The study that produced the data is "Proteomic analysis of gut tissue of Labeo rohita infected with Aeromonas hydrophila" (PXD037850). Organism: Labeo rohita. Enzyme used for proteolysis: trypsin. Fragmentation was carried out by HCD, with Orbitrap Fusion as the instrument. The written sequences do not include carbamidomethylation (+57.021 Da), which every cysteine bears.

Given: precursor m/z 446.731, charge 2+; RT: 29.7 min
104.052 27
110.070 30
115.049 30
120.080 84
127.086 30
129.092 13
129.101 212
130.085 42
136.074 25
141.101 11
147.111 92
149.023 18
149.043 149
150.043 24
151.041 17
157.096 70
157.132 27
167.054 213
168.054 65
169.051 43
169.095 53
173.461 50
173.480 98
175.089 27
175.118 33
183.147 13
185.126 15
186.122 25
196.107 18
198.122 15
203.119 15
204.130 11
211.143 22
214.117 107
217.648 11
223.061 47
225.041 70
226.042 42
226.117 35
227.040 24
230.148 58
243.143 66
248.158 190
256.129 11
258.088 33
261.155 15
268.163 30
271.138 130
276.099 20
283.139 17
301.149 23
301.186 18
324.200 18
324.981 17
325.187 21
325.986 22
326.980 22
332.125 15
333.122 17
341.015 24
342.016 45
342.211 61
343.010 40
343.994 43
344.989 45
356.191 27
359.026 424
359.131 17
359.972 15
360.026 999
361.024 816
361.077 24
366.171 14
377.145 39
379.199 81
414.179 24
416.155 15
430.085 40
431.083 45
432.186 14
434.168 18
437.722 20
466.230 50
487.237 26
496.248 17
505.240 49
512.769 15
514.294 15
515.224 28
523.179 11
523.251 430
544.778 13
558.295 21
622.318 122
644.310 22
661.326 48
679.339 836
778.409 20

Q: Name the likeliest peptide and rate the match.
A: GGVGVGSMTK
Reliability: almost certain

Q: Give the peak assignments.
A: 679.339 y7, 523.251 y5, 129.101 y1-H2O, 248.158 y2, 271.138 b4, 622.318 y6, 214.117 b3, 147.111 y1, 379.199 y3, 243.143 a4, 230.148 y2-H2O, 466.230 y4, 505.240 y5-H2O, 661.326 y7-H2O, 130.085 y1-NH3, 377.145 int GSMT, 258.088 int GSM-H2O, 115.049 b2, 104.052 immonium M, 186.122 a3, 301.149 int GVGS, 437.722 p-H2O++, 778.409 y8, 276.099 int GSM, 196.107 b3-H2O, 496.248 b7-H2O